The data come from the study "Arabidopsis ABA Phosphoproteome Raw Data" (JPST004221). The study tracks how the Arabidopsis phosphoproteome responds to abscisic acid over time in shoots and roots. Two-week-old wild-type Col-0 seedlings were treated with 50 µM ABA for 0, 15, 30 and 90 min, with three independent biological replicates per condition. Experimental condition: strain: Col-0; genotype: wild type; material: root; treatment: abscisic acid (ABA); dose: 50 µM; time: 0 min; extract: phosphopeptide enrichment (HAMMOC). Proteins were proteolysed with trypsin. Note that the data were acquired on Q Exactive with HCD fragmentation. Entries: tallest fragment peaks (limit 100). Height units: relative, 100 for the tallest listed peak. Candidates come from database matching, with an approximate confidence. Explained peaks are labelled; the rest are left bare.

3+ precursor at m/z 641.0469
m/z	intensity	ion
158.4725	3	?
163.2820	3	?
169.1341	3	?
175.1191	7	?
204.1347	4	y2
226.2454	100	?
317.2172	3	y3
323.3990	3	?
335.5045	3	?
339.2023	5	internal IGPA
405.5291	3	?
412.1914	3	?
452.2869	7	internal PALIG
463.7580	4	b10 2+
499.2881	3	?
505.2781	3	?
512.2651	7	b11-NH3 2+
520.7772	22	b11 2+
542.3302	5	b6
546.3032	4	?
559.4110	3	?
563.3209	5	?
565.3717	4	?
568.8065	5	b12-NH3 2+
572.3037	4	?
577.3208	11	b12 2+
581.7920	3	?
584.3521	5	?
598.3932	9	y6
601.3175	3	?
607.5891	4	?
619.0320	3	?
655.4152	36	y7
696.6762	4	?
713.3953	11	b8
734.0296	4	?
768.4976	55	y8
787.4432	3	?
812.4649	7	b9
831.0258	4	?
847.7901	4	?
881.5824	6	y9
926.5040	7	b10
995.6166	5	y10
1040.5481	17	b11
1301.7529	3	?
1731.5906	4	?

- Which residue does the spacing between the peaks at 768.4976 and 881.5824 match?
  The spacing of 113.0848 matches leucine or isoleucine (L/I), whose residue mass is 113.0841.

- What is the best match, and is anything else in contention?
  GVSKAVGNVNNIIGPALIGK (confident, 99%)